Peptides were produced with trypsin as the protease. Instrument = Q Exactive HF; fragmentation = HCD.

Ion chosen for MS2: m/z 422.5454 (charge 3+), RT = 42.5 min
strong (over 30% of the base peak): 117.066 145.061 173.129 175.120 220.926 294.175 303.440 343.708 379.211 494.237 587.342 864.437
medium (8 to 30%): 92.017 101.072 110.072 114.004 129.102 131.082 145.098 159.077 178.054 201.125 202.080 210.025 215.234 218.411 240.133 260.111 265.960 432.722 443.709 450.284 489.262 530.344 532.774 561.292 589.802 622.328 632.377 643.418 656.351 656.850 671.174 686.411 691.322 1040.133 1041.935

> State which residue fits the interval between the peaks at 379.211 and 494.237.
Delta = 115.026; match: aspartate (D) (residue mass 115.027).

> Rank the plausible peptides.
#1 SGGSLNQKDFGR | 99%

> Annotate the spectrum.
[(101.072, "Q immonium"), (117.066, "a2"), (145.061, "b2"), (175.120, "y1"), (202.080, "b3"), (379.211, "y3"), (432.722, "y7++"), (489.262, "y8++"), (494.237, "y4"), (532.774, "y9++"), (561.292, "y10++"), (589.802, "y11++"), (622.328, "y5"), (864.437, "y7")]

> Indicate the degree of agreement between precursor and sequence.
The deviation from the calculated m/z of 422.5459 is -1.3 ppm.

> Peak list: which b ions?
b2 and b3.

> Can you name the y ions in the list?
y1, y3, y4, y5, y7, y8, y9, y10 and y11.

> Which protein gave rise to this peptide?
NF-kappa-B-activating protein C-terminal domain-containing protein (Dvir\GJ24131, B4M107), residues 368 to 379.